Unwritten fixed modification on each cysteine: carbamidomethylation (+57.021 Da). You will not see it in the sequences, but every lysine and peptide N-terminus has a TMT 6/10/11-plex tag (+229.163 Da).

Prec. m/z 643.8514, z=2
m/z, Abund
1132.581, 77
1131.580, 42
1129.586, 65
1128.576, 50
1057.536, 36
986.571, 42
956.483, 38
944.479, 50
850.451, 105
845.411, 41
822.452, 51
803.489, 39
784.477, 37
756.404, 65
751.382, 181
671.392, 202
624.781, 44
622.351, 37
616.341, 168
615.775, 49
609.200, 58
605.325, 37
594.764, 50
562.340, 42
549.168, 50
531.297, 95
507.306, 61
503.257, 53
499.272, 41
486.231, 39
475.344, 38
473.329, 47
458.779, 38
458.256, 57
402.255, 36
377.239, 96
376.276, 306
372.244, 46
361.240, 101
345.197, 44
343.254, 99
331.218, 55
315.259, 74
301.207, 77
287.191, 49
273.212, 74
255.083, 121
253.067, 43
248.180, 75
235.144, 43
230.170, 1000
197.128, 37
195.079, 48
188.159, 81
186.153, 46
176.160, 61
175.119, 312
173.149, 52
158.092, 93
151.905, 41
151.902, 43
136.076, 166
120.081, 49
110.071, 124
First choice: TAEYGVYVR, 99%
Calculated mass: 1285.6869 Da
Backbone bonds with an ion: 6 of 8
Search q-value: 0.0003
Ions assigned: 136.076: Y immonium; 158.092: y1-NH3; 175.119: y1; 230.170: whole tag; 331.218: b1; 402.255: b2; 531.297: b3; 751.382: b5; 756.404: y6; 822.452: a6; 850.451: b6; 956.483: y8

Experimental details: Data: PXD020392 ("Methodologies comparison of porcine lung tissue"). Sample origin: Sus scrofa domesticus. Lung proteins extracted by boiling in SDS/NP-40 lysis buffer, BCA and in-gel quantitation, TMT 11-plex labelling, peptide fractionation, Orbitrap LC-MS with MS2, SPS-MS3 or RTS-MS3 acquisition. Sample conditions: material: lung tissue; tmt mix: control and hydrogen sulfide inhalation lung samples; fraction: fraction 4. Digestion protease: trypsin. Mass spectrometer Orbitrap Fusion Lumos, fragmentation HCD.